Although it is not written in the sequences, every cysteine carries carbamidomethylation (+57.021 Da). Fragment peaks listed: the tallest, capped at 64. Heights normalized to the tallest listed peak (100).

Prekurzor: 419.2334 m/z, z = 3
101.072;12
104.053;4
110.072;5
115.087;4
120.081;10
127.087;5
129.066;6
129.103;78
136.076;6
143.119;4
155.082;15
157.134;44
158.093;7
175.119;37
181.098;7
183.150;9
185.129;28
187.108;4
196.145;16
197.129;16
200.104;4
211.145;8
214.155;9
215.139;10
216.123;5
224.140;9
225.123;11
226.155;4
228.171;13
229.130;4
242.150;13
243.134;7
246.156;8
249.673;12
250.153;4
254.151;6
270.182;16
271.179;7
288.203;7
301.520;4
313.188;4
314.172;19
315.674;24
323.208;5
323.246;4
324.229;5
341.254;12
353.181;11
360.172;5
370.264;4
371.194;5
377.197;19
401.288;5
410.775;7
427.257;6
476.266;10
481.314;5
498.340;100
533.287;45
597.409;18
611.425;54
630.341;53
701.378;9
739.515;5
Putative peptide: ALELQAPGVMAR
Estimated confidence: 99%
Could also be: none found
Mods: none; Monoisotopic mass: 1254.6754 Da; Matched intensity: 40%; Backbone bonds with an ion: 10 of 11; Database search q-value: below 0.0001; From protein: ATP synthase subunit alpha (atpA, A0ABY6IC07); Position in protein: 132-143; Taxon: Streptomyces peucetius; Measured neutral mass: 1254.678 Da
Peak identities:
101.072  imm. Q
104.053  imm. M
157.134  a2+
158.093  y1-NH3+
175.119  y1+
185.129  b2+
229.130  y2-NH3+
246.156  y2+
254.151  int PGV
313.188  int LQA
314.172  b3+
315.674  y6++
353.181  int ELQ-H2O
360.172  y3-NH3+
371.194  int ELQ
377.197  y3+
427.257  b4+
476.266  y4+
533.287  y5+
630.341  y6+
701.378  y7+

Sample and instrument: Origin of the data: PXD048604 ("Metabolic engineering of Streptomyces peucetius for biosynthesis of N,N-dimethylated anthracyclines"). Sample: Streptomyces peucetius subsp. caesius. Digest: trypsin. MS2 spectra: HCD, acquired on Q Exactive HF.